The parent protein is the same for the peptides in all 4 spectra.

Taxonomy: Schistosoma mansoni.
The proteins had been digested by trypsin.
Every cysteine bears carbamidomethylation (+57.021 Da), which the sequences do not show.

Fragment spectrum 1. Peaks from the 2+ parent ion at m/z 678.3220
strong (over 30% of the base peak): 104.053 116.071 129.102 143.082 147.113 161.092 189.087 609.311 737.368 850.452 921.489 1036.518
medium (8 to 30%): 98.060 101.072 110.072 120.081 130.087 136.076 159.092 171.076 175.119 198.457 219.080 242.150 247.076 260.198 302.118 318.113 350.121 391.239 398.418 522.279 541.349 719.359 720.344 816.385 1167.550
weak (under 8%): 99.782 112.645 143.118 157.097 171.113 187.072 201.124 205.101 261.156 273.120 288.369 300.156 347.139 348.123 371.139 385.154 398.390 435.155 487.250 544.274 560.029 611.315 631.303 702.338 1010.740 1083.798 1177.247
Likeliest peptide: STMDALQSMMLK
Reliability: 0.99
Peak annotations: 104.053 (M immonium); 1036.518 (y9); 921.489 (y8); 850.452 (y7); 147.113 (y1); 737.368 (y6); 129.102 (y1-H2O); 189.087 (b2); 609.311 (y5); 161.092 (a2); 130.087 (y1-NH3); 318.113 (int. MDA); 720.344 (y6-NH3); 247.076 (int. MD); 260.198 (y2); 391.239 (y3); 219.080 (int. SM); 302.118 (b3-H2O); 101.072 (Q immonium); 522.279 (y4); 171.076 (b2-H2O); 242.150 (int. LQ); 719.359 (y6-H2O); 1167.550 (y10); 350.121 (int. SMM); 347.139 (int. QSM); 348.123 (int. TMD); 435.155 (b4); 187.072 (int. DA); 300.156 (int. DAL)

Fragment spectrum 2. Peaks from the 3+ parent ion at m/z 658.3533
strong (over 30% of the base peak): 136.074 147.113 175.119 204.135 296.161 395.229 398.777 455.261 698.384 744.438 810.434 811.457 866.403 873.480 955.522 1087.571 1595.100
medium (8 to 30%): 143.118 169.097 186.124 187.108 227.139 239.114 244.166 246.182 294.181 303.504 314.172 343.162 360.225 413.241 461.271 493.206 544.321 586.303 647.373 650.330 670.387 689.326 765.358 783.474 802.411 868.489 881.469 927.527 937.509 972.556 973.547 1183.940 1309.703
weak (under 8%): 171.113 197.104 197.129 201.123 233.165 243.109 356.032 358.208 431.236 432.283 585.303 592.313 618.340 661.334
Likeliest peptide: REELGLIGSHAYSVTGVGK
Reliability: 0.99
Peak annotations: 955.522 (b9); 698.384 (b6); 204.135 (y2); 136.074 (Y immonium); 147.113 (y1); 810.434 (y8); 881.469 (y9); 927.527 (a9); 413.241 (int. ELGL); 868.489 (b8); 186.124 (y2-H2O); 360.225 (y4); 937.509 (b9-H2O); 461.271 (y5); 670.387 (a6); 647.373 (y7); 187.108 (y2-NH3); 585.303 (b5)

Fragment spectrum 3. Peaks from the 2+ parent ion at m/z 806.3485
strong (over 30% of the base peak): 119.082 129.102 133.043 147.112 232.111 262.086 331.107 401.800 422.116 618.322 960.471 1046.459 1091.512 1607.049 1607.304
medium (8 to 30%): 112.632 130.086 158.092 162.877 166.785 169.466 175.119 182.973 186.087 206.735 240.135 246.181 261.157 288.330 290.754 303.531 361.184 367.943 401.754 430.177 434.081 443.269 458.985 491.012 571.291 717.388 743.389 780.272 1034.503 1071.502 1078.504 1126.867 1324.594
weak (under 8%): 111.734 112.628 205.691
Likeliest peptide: TCCVMGADVGGDKNK
Reliability: 0.99
Peak annotations: 129.102 (y1-H2O); 1091.512 (y11); 133.043 (C(cam) immonium); 147.112 (y1); 960.471 (y10); 422.116 (b3); 262.086 (b2); 618.322 (y6); 717.388 (y7); 130.086 (y1-NH3); 780.272 (b7); 261.157 (y2)

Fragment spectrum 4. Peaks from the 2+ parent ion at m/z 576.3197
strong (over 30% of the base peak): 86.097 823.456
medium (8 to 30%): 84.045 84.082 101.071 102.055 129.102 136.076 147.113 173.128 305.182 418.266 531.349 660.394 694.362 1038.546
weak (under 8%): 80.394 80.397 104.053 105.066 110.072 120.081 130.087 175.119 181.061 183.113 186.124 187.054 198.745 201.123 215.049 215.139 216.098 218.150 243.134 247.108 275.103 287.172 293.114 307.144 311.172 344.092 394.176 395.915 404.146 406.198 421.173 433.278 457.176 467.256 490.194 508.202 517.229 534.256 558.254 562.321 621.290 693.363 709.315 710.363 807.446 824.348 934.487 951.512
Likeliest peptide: ISQYEIISAK
Reliability: 0.99
Peak annotations: 86.097 (L/I immonium); 823.456 (y7); 1038.546 (y9); 129.102 (y1-H2O); 101.071 (Q immonium); 305.182 (y3); 418.266 (y4); 660.394 (y6); 136.076 (Y immonium); 84.045 (E-H2O immonium); 147.113 (y1); 84.082 (K-NH3 immonium); 173.128 (a2); 531.349 (y5); 102.055 (E immonium); 201.123 (b2); 216.098 (int. SQ); 406.198 (int. YEI); 293.114 (int. YE); 951.512 (y8); 508.202 (int. SQYE); 130.087 (y1-NH3); 621.290 (b5); 934.487 (b8); 421.173 (int. QYE); 218.150 (y2); 275.103 (int. YE-H2O); 243.134 (int. EI); 183.113 (b2-H2O); 534.256 (int. QYEI); 467.256 (y8-H2O 2+); 215.139 (int. EI-CO); 311.172 (b3-H2O); 287.172 (y3-H2O)

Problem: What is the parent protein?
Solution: Calpain catalytic domain-containing protein (A0A5K4F2L7).

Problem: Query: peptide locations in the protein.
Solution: ISQYEIISAK (131-140), TCCVMGADVGGDKNK (336-350), REELGLIGSHAYSVTGVGK (352-370), STMDALQSMMLK (619-630).

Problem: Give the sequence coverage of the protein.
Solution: covered=56; length=803 residues; coverage=7%